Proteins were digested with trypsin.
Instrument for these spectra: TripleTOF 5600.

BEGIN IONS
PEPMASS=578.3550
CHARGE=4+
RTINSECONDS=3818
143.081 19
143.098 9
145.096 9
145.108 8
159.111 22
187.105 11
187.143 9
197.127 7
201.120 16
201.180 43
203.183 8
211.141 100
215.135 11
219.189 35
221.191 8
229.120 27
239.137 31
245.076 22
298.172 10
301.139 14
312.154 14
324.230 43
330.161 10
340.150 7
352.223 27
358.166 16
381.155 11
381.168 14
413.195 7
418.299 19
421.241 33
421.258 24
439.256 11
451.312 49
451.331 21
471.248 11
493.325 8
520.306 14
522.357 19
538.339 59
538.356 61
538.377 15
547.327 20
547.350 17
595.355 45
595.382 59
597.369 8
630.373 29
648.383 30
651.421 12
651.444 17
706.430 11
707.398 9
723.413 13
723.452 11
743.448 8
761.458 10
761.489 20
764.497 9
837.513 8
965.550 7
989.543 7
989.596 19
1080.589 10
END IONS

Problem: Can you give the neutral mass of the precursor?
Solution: Evaluating 4 × (m/z − 1.00728) gives 2309.391 Da.

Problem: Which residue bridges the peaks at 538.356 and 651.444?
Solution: Observed 113.088, residue mass 113.084, matched to leucine or isoleucine (L/I).

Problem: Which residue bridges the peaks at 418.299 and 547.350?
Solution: Measured gap 129.051 versus residue mass 129.043: a match to glutamate (E).

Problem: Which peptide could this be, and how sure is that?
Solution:
1. [iTRAQ8plex]-LETLIDLTTIEILSK[iTRAQ8plex] (99%)

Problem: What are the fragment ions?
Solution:
418.299,b1
451.312,y1
538.356,y2
547.350,b2
630.373,b3-H2O
648.383,b3
651.444,y3
743.448,b4-H2O
761.458,b4
989.596,b6

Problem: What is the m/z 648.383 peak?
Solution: That's b3 at m/z 648.383, in other words the first 3 residues (LET), charge 1+.